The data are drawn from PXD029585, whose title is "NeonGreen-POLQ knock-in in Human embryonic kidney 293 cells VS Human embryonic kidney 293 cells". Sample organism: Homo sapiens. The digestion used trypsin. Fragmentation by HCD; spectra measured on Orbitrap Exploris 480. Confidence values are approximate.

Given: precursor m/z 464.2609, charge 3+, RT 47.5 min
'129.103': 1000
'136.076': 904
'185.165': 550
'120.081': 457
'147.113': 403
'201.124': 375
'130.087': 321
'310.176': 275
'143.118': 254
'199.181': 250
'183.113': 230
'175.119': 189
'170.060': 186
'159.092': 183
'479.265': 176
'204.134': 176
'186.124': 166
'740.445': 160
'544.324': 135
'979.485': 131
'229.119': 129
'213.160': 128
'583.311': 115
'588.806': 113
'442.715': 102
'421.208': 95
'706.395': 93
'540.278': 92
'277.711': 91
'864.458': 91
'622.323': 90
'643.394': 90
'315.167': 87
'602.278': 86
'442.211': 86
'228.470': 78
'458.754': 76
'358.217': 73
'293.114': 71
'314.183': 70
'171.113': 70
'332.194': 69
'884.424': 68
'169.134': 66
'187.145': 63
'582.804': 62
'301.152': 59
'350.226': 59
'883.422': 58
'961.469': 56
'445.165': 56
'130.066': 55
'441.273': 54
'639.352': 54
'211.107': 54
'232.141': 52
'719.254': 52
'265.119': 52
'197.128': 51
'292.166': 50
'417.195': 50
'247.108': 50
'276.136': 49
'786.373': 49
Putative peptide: LLGKN[+0.9840]GTGGLFQGK
Est. probability: 0.98
Close rivals: none in contention
Mods: deamidation on N5 | Molecular formula: C62H103N17O19 | Precursor error: -0.5 ppm | Backbone bonds with an ion: 9 of 13 | From protein: Targeting protein for Xklp2 (TPX2, Q9ULW0) | Organism: Homo sapiens | Residues whose order the peaks leave open: G3-K4, G6-T7, G8-L10
Interpreted peaks: Imm-F at 120.081 | y1-H2O at 129.103 | y1-NH3 at 130.087 | y1 at 147.113 | y2-H2O at 186.124 | a2 at 199.181 | y2 at 204.134 | internal GKN[+0.9840] at 301.152 | y3-H2O at 314.183 | y3-NH3 at 315.167 | y3 at 332.194 | y4 at 479.265 | y12^2+ at 582.804 | y13^2+ at 639.352 | y7 at 706.395 | y9 at 864.458 | y10-H2O at 961.469 | y10 at 979.485